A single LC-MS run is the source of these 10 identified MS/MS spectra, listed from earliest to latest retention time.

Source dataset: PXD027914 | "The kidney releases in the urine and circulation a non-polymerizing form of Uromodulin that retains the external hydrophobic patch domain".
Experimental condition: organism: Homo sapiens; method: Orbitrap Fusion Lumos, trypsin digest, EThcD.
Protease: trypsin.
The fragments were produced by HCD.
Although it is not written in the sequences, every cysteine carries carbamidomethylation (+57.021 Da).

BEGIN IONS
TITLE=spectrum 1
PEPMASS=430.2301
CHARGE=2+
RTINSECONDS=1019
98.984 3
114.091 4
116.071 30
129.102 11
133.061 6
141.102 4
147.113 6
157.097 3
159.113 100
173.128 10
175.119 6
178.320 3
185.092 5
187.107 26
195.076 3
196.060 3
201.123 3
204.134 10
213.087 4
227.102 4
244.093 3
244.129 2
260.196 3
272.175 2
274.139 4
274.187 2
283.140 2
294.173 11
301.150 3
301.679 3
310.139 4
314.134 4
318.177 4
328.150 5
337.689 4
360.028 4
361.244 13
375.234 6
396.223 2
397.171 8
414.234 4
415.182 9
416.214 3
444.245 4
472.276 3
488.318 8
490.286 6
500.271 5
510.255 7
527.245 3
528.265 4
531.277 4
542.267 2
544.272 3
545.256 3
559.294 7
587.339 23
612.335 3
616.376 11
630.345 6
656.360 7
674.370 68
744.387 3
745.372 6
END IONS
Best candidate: SLKDSVNP
Est. probability: 90%
Runners-up: none in contention
Elemental formula: C36H62N10O14; Theoretical neutral mass: 858.4447 Da; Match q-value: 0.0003
Ions assigned: 116.071 is y1, 416.214 is y4, 201.123 is b2, 444.245 is b4, 531.277 is b5, 630.345 is b6, 744.387 is b7, 213.087 is y2-NH3, 612.335 is b6-H2O, 173.128 is a2
Likely interfering peptide: SVSPETLK [z=2] - 147.113 is y1, 187.107 is b2, 260.196 is y2, 274.139 is b3, 361.244 is y3, 490.286 is y4, 587.339 is y5, 674.370 is y6

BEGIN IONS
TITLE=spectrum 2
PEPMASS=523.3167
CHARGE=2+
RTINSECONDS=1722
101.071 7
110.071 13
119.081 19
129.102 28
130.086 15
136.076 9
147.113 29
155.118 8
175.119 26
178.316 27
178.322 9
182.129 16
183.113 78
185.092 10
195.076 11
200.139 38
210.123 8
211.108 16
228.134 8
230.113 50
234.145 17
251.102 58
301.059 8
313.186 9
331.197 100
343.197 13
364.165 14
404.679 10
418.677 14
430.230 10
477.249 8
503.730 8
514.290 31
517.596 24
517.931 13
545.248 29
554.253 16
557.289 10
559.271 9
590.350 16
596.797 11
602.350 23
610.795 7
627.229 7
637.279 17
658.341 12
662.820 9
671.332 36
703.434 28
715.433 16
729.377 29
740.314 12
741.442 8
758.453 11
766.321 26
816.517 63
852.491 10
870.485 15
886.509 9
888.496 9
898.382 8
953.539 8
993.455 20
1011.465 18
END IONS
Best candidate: TQLLSDLKK
Est. probability: 99%
Runners-up: none in contention
Elemental formula: C46H84N12O15; Theoretical neutral mass: 1044.6179 Da; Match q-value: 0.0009
Ions assigned: 147.113 is y1, 590.350 is y5, 703.434 is y6, 816.517 is y7, 230.113 is b2, 343.197 is b3, 658.341 is b6, 129.102 is y1-H2O, 130.086 is y1-NH3, 101.071 is Imm-Q

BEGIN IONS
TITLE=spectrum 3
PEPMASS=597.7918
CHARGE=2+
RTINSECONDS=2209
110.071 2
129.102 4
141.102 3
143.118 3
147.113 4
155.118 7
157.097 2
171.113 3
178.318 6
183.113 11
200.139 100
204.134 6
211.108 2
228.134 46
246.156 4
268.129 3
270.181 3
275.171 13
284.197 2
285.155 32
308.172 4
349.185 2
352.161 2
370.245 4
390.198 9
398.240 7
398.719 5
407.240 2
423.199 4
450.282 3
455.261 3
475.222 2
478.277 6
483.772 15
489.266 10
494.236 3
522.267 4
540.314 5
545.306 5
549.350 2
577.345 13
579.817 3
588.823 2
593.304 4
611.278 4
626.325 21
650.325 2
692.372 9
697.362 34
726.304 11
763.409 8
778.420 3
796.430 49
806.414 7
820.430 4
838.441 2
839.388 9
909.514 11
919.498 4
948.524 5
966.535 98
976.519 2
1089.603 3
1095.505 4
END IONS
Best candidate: VGAQLDSYDAR
Est. probability: 99%
Runners-up: none in contention
Elemental formula: C50H79N15O19; Theoretical neutral mass: 1193.5677 Da; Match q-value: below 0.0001
Ions assigned: 246.156 is y2, 611.278 is y5, 726.304 is y6, 839.388 is y7, 1095.505 is y10, 157.097 is b2, 228.134 is b3, 475.222 is y8-H2O²⁺, 129.102 is a2, 200.139 is a3
Likely interfering peptide: NIGIVAHVDAGK [z=2] - 147.113 is y1, 204.134 is y2, 275.171 is y3, 285.155 is b3, 390.198 is y4, 398.240 is b4, 489.266 is y5, 626.325 is y6, 697.362 is y7, 796.430 is y8, 909.514 is y9, 919.498 is b9, 966.535 is y10

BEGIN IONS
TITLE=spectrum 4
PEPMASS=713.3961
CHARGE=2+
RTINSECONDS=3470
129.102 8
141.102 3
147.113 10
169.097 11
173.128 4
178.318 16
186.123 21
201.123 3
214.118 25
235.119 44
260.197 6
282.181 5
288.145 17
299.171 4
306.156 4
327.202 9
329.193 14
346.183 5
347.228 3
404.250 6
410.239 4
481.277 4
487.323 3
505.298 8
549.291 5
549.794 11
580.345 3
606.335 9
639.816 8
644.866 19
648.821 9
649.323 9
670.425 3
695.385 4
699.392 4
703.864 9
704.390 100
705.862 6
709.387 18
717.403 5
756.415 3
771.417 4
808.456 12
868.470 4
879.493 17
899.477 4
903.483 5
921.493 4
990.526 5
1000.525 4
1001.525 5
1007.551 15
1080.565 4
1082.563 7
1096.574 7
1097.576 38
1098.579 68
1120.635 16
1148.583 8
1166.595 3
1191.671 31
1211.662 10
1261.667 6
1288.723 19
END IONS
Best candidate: HPAIQAVGFTGSLK
Est. probability: 99%
Runners-up: none in contention
Elemental formula: C65H104N18O18; Theoretical neutral mass: 1424.7776 Da; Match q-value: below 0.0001
Ions assigned: 147.113 is y1, 260.197 is y2, 347.228 is y3, 404.250 is y4, 505.298 is y5, 709.387 is y7, 808.456 is y8, 879.493 is y9, 1007.551 is y10, 1120.635 is y11, 1191.671 is y12, 1288.723 is y13, 644.866 is y13²⁺, 235.119 is b2, 306.156 is b3, 717.403 is b7, 921.493 is b9, 1166.595 is b12, 129.102 is y1-H2O, 990.526 is y10-NH3, 288.145 is b3-H2O, 699.392 is b7-H2O, 756.415 is b8-H2O, 903.483 is b9-H2O, 1148.583 is b12-H2O, 1261.667 is b13-H2O, 704.390 is prec-H2O²⁺, 141.102 is PA-CO internal, 169.097 is PA internal, 173.128 is SL-CO internal, 201.123 is SL internal, 282.181 is PAI internal, 299.171 is QAV internal, 410.239 is PAIQ internal, 481.277 is PAIQA internal, 580.345 is PAIQAV internal

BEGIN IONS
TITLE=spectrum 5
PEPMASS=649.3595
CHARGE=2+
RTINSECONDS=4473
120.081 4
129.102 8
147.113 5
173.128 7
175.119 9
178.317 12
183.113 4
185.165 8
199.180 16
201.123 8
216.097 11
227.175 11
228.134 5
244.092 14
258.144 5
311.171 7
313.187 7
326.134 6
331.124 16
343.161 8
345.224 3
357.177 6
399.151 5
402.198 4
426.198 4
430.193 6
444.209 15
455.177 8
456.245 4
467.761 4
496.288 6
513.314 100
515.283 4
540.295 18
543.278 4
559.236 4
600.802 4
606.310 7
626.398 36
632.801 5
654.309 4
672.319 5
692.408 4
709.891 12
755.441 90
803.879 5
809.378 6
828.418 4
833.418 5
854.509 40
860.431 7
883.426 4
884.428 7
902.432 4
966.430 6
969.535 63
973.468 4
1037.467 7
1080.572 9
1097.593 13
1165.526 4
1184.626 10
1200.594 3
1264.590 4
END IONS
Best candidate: LSQDVEIPAGLR
Est. probability: 99%
Runners-up: none in contention
Elemental formula: C56H96N16O19; Theoretical neutral mass: 1296.7038 Da; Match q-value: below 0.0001
Ions assigned: 175.119 is y1, 345.224 is y3, 513.314 is y5, 626.398 is y6, 755.441 is y7, 854.509 is y8, 969.535 is y9, 1097.593 is y10, 1184.626 is y11, 201.123 is b2, 444.209 is b4, 543.278 is b5, 672.319 is b6, 496.288 is y5-NH3, 1080.572 is y10-NH3, 540.295 is y10-H2O²⁺, 183.113 is b2-H2O, 311.171 is b3-H2O, 426.198 is b4-H2O, 654.309 is b6-H2O, 173.128 is a2, 515.283 is a5, 216.097 is SQ internal, 244.092 is QD internal, 331.124 is SQD internal, 343.161 is QDV internal, 430.193 is SQDV internal

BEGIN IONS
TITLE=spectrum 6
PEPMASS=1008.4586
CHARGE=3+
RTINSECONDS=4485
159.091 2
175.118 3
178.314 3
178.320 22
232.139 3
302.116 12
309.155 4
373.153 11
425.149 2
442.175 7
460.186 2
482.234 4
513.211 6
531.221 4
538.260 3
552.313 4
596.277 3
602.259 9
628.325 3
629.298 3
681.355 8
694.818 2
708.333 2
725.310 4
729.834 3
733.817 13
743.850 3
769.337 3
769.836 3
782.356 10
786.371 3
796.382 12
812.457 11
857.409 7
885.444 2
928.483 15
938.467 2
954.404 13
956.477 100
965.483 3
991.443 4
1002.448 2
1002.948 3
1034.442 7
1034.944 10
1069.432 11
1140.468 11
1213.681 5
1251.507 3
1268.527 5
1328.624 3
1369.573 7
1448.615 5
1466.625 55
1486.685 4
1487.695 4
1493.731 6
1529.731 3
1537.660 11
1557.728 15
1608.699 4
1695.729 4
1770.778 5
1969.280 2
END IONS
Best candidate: TGQLDRDAVPGM[Oxidation]ASAAPTQADGDWNSYGR
Est. probability: 99%
Runners-up: none in contention
Elemental formula: C125H191N39O47S; Theoretical neutral mass: 3022.3475 Da; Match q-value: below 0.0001
Ions assigned: 175.118 is y1, 232.139 is y2, 482.234 is y4, 596.277 is y5, 782.356 is y6, 954.404 is y8, 1069.432 is y9, 1140.468 is y10, 1268.527 is y11, 1369.573 is y12, 1466.625 is y13, 733.817 is y13²⁺, 1537.660 is y14, 769.337 is y14²⁺, 1608.699 is y15, 1695.729 is y16, 1034.442 is y20²⁺, 786.371 is b7, 857.409 is b8, 956.477 is b9, 629.298 is b12²⁺, 1328.624 is b13, 708.333 is b14²⁺, 1486.685 is b15, 743.850 is b15²⁺, 1557.728 is b16, 1251.507 is y11-NH3, 1448.615 is y13-H2O, 725.310 is y13-NH3²⁺, 938.467 is b9-H2O, 1493.731 is b16-CH4SO, 928.483 is a9, 1529.731 is a16, 1002.448 is prec-H2O³⁺, 302.116 is PGM[Oxidation] internal, 373.153 is PGM[Oxidation]A internal, 460.186 is PGM[Oxidation]AS internal, 531.221 is PGM[Oxidation]ASA internal, 159.091 is Imm-W, 769.836 is y14²⁺ isotope, 1034.944 is y20²⁺ isotope, 1487.695 is b15 isotope

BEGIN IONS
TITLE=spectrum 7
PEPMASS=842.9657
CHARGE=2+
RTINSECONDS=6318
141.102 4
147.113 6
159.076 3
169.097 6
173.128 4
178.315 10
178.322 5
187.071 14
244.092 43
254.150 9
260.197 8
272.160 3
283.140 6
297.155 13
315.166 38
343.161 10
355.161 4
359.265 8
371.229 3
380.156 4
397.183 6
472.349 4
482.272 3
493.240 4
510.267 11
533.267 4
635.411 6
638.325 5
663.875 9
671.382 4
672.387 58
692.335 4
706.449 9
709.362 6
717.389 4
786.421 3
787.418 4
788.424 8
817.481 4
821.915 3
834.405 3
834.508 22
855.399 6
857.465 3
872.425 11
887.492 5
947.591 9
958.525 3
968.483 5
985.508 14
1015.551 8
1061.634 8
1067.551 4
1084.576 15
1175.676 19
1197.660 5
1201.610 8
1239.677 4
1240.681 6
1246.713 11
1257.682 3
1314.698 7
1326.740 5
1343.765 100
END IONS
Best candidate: GTLVLDAGAVAALSQGNK
Est. probability: 90%
Runners-up: none in contention
Elemental formula: C72H125N21O25; Theoretical neutral mass: 1683.9155 Da; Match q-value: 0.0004
Ions assigned: 147.113 is y1, 533.267 is y5, 717.389 is y7, 788.424 is y8, 887.492 is y9, 958.525 is y10, 1015.551 is y11, 1201.610 is y13, 1314.698 is y14, 159.076 is b2, 272.160 is b3, 371.229 is b4, 254.150 is b3-H2O
Likely interfering peptide: GEGVPANNIQAYIVLK [z=2] - 187.071 is b2, 244.092 is b3, 260.197 is y2, 343.161 is b4, 359.265 is y3, 472.349 is y4, 635.411 is y5, 706.449 is y6, 834.508 is y7, 947.591 is y8, 1061.634 is y9, 1175.676 is y10, 1246.713 is y11, 1343.765 is y12

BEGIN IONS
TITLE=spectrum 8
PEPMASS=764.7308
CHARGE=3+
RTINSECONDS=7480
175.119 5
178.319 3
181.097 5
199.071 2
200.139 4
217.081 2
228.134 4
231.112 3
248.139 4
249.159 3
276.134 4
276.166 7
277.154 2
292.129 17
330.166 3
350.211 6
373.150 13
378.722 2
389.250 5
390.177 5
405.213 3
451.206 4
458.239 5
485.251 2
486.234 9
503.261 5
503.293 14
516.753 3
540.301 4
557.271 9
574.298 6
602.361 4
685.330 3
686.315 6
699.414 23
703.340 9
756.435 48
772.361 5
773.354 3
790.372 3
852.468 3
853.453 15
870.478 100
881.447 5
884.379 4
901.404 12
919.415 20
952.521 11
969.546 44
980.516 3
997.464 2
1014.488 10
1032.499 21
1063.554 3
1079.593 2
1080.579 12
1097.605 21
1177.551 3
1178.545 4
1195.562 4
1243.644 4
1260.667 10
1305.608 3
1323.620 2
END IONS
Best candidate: QFNLAESELYQVNGPVNLTR
Est. probability: 90%
Runners-up: none in contention
Elemental formula: C101H158N28O33; Theoretical neutral mass: 2291.1546 Da; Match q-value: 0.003
Ions assigned: 175.119 is y1, 276.166 is y2, 389.250 is y3, 503.293 is y4, 602.361 is y5, 699.414 is y6, 350.211 is y6²⁺, 756.435 is y7, 378.722 is y7²⁺, 870.478 is y8, 969.546 is y9, 1097.605 is y10, 1260.667 is y11, 276.134 is b2, 390.177 is b3, 503.261 is b4, 574.298 is b5, 703.340 is b6, 790.372 is b7, 919.415 is b8, 1032.499 is b9, 1195.562 is b10, 1323.620 is b11, 852.468 is y8-H2O, 853.453 is y8-NH3, 952.521 is y9-NH3, 1079.593 is y10-H2O, 1080.579 is y10-NH3, 540.301 is y10-H2O²⁺, 1243.644 is y11-NH3, 373.150 is b3-NH3, 485.251 is b4-H2O, 486.234 is b4-NH3, 557.271 is b5-NH3, 685.330 is b6-H2O, 686.315 is b6-NH3, 772.361 is b7-H2O, 901.404 is b8-H2O, 1014.488 is b9-H2O, 1177.551 is b10-H2O, 1178.545 is b10-NH3, 1305.608 is b11-H2O, 248.139 is a2, 199.071 is ES-H2O internal, 200.139 is NL-CO internal, 217.081 is ES internal, 228.134 is NL internal, 249.159 is LY-CO internal, 277.154 is LY internal, 292.129 is YQ internal, 330.166 is SEL internal, 405.213 is LYQ internal

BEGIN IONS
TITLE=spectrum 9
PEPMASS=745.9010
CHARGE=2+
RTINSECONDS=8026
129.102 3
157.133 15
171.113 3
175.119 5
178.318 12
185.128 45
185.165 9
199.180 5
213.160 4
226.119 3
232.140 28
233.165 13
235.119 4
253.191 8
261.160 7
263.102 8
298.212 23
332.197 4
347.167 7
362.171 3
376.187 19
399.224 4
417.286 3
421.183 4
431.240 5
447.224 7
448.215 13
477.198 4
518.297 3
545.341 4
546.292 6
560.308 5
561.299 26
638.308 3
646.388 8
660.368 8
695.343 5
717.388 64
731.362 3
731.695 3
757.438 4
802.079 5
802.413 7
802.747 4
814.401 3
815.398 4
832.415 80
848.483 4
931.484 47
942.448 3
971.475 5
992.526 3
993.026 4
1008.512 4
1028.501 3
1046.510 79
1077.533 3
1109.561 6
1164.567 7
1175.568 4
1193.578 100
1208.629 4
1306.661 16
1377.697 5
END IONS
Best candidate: LAIFDVDGVLTDGR
Est. probability: 90%
Runners-up: none in contention
Elemental formula: C66H107N17O22; Theoretical neutral mass: 1489.7777 Da; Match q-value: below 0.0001
Ions assigned: 175.119 is y1, 232.140 is y2, 347.167 is y3, 448.215 is y4, 561.299 is y5, 660.368 is y6, 717.388 is y7, 832.415 is y8, 931.484 is y9, 1046.510 is y10, 1193.578 is y11, 1306.661 is y12, 1377.697 is y13, 185.128 is b2, 298.212 is b3, 560.308 is b5, 814.401 is y8-H2O, 1028.501 is y10-H2O, 1175.568 is y11-H2O, 157.133 is a2, 185.165 is VL-CO internal, 213.160 is VL internal, 233.165 is IF-CO internal, 261.160 is IF internal, 263.102 is FD internal, 332.197 is AIF internal, 362.171 is FDV internal, 376.187 is IFD internal, 447.224 is AIFD internal, 477.198 is FDVD internal

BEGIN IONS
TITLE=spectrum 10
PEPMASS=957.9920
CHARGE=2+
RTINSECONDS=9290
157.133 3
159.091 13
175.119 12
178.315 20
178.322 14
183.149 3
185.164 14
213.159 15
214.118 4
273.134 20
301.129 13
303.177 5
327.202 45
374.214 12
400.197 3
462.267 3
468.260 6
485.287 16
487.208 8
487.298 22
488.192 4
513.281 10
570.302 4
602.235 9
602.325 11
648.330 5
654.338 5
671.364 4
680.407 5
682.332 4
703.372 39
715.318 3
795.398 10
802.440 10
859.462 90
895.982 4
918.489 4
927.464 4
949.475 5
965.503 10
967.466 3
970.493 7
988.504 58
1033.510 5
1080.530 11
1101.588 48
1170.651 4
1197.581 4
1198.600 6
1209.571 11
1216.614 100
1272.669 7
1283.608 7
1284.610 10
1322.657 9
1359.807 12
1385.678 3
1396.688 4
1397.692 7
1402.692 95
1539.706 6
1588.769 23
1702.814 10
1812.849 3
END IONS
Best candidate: LVNWWDLEGVTDLAQR
Est. probability: 99%
Runners-up: none in contention
Elemental formula: C87H131N23O26; Theoretical neutral mass: 1913.9636 Da; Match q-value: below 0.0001
Ions assigned: 175.119 is y1, 303.177 is y2, 374.214 is y3, 487.298 is y4, 602.325 is y5, 703.372 is y6, 802.440 is y7, 859.462 is y8, 988.504 is y9, 1101.588 is y10, 1216.614 is y11, 1402.692 is y12, 1588.769 is y13, 1702.814 is y14, 213.159 is b2, 327.202 is b3, 513.281 is b4, 927.464 is b7, 970.493 is y9-H2O, 1198.600 is y11-H2O, 1385.678 is y12-NH3, 682.332 is b5-NH3, 185.164 is a2, 485.287 is a4, 949.475 is prec-NH3²⁺, 214.118 is VN internal, 273.134 is NW-CO internal, 301.129 is NW internal, 400.197 is VNW internal, 487.208 is NWW internal, 488.192 is WWD internal, 602.235 is NWWD internal, 159.091 is Imm-W